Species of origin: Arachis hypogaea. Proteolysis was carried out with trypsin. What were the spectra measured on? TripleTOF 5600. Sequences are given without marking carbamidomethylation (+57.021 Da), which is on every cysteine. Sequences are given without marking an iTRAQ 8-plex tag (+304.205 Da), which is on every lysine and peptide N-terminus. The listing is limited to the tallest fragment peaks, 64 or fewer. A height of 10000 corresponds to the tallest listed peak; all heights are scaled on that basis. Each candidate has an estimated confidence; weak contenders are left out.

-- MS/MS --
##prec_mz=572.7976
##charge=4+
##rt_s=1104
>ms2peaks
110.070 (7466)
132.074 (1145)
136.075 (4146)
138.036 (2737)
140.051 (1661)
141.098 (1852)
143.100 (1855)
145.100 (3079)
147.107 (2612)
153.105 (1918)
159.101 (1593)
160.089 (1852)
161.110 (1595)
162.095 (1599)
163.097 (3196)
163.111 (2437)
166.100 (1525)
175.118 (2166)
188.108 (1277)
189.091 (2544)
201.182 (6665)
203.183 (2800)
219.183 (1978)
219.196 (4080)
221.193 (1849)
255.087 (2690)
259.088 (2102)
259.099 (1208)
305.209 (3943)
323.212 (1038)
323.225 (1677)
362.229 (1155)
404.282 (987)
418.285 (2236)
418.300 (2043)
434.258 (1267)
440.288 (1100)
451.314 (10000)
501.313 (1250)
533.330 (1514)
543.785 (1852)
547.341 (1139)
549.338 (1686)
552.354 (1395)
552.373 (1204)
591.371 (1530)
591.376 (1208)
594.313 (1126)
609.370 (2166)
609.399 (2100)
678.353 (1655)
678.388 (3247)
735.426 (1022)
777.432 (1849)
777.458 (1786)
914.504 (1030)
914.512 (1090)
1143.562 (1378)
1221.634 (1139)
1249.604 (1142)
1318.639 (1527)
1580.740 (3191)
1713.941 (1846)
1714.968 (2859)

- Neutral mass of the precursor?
  From (m/z − 1.00728) × 4 we get 2287.161 Da.

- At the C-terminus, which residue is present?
  Lysine, i.e. K.

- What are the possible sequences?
  - LMEVHGDYSEDVGTK, very high

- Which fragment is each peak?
  - H immonium, 110.070
- Y immonium, 136.075
- b1, 418.300
- y1, 451.314
- b7^2+, 543.785
- b2, 549.338
- y2, 552.373
- y3-H2O, 591.376
- y3, 609.399
- b3, 678.388
- b4, 777.458
- b5, 914.504
- a8, 1221.634
- b8, 1249.604
- b9-H2O, 1318.639
- b11, 1580.740